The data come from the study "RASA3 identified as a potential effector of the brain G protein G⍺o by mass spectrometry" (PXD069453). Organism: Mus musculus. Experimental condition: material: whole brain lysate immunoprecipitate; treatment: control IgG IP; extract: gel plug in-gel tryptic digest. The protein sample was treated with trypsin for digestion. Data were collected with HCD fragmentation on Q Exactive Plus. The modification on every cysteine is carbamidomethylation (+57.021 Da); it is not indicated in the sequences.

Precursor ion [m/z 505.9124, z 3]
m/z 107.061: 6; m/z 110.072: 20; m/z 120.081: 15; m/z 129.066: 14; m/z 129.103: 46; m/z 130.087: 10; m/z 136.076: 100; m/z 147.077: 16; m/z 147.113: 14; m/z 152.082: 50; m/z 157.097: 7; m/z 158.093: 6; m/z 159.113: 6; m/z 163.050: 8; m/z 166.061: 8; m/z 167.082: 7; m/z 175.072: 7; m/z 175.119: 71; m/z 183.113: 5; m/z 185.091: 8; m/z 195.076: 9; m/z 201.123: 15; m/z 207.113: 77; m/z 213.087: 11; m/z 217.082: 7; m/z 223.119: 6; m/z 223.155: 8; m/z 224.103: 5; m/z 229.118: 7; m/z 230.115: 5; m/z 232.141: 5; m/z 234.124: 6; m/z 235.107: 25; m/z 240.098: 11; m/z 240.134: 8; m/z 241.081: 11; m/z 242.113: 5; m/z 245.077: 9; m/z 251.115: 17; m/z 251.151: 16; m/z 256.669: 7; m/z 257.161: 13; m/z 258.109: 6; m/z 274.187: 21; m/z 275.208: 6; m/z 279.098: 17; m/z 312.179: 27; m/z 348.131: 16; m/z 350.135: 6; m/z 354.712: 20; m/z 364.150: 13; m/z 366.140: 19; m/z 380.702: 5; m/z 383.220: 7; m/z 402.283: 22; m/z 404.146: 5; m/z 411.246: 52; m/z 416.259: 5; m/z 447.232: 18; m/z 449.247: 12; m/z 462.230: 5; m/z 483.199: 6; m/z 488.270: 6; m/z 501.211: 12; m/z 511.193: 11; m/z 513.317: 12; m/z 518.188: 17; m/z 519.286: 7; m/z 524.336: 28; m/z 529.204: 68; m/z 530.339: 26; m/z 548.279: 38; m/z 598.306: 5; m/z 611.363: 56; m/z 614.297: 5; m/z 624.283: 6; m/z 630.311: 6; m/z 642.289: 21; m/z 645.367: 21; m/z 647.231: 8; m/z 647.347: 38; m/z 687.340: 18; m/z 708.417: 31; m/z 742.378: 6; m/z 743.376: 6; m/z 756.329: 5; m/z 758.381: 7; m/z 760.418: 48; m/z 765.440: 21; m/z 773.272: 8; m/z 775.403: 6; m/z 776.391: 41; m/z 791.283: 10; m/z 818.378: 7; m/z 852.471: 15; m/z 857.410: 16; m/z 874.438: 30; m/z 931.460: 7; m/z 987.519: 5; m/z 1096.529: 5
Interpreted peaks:
110.072	imm H
136.076	imm Y
152.082	a1
158.093	y1-NH3
175.119	y1
223.119	a2
251.115	b2
257.161	y2-NH3
274.187	y2
348.131	b3-H2O
350.135	internal ADY
366.140	b3
380.702	y6++
402.283	y3
501.211	a4
511.193	b4-H2O
513.317	y4-NH3
529.204	b4
530.339	y4
614.297	a5
624.283	b5-H2O
642.289	b5
645.367	y5
742.378	y6-H2O
756.329	b6
857.410	y7-NH3
874.438	y7
987.519	y8
Candidates, best first:
1. (+42.01)-HADYLNDDQKVR: fairly high, 85%
Chemical formula: C64H98N20O23; Error: +2.6 ppm; Explained intensity: 37%; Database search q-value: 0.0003; Protein match: Unconventional myosin-Va (Myo5a, Q99104); Residues: 1517-1528; Neutral mass: 1514.715 Da